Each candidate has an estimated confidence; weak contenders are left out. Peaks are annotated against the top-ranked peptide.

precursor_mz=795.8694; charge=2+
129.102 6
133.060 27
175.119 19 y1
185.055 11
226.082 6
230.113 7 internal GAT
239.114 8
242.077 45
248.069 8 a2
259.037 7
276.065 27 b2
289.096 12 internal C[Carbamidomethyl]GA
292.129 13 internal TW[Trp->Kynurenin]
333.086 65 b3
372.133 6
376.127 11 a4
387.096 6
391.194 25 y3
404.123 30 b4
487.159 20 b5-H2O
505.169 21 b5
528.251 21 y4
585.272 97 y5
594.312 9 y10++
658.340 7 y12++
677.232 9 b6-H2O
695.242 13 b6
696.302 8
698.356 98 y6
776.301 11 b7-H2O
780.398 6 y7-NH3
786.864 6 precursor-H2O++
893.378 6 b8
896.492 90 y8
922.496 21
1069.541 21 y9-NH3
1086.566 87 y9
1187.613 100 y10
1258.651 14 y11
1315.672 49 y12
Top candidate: DC[Carbamidomethyl]GATW[Trp->Kynurenin]VVLGHSER
Reliability: probable
Explained intensity: 86% | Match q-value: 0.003 | Neutral mass: 1589.724 Da

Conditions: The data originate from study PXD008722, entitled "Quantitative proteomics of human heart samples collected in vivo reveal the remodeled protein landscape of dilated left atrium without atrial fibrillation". Sampled organism(s): Homo sapiens. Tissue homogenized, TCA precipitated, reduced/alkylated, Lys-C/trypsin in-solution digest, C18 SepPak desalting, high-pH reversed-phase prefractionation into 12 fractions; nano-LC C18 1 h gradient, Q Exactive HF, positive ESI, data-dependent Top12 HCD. Experimental condition: material: right atrium biopsy; clinical group: mitral valve regurgitation; fraction: 1. Proteins were cut into peptides with trypsin. Precursor fragmentation: HCD.